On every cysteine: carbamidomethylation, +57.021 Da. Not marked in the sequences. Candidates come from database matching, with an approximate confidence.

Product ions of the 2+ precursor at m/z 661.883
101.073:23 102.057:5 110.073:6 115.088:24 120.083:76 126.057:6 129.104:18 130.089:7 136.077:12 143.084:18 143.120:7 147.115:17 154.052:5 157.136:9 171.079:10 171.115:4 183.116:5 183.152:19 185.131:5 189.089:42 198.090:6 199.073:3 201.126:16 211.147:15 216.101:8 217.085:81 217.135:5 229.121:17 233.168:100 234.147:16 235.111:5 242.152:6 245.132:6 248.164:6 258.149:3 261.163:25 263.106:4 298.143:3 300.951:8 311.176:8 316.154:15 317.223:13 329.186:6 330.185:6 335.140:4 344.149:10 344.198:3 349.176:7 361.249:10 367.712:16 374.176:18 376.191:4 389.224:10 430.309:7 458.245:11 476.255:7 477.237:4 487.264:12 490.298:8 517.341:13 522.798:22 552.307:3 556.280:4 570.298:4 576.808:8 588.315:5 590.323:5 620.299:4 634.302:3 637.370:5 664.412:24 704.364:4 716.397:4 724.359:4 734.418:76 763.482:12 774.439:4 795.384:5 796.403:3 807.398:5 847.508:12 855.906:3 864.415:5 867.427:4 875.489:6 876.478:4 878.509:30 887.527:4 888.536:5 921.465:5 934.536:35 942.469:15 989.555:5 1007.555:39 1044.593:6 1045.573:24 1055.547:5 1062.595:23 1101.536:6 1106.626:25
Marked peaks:
y1 +K 147.115
y2 +T 248.164
y3 +L 361.249
y4 +E 490.298
y6 +PF 734.418
y6^2+ 367.712
y7 +L 847.508
y8 +S 934.536
y9 +Q 1062.595
b2 +FI 261.163
b3 +Q 389.224
b4 +S 476.255
y1-18 129.104
y1-17 130.089
y9-18 1044.593
y9-17 1045.573
y9-18^2+ 522.798
b4-18 458.245
a2 233.168
int(IQS-18) 311.176
int(IQS) 329.186
int(PFE) 374.176
int(LPFE) 487.264
imm. Q 101.073
imm. E 102.057
imm. F 120.083
Assignment: FIQSLPFELTK (confident)
Chemical formula: C64H99N13O17
Calculated monoisotopic mass: 1321.7282 Da
Share of listed intensity explained: 44%
Backbone bonds with an ion: 8 of 10
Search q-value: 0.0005
Protein: ATP-dependent DNA helicase RecG (recG, A0AAW9JXN6)
Taxon: Carnobacterium maltaromaticum
Observed mass: 1321.751 Da
Another precursor seems to contribute: GIPLFAGDYLEK (2+, m/z 661.86): b2 171.115, y4 552.307, y6 724.359, y8 942.469, y9 1055.547

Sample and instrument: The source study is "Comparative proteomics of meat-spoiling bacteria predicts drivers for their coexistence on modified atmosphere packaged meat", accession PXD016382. The sample: material: bacterial cells; medium: meat simulation medium; time: exponential growth phase. The enzyme used for digestion was trypsin. Mass spectrometer: Q Exactive HF-X. Fragmentation method: HCD.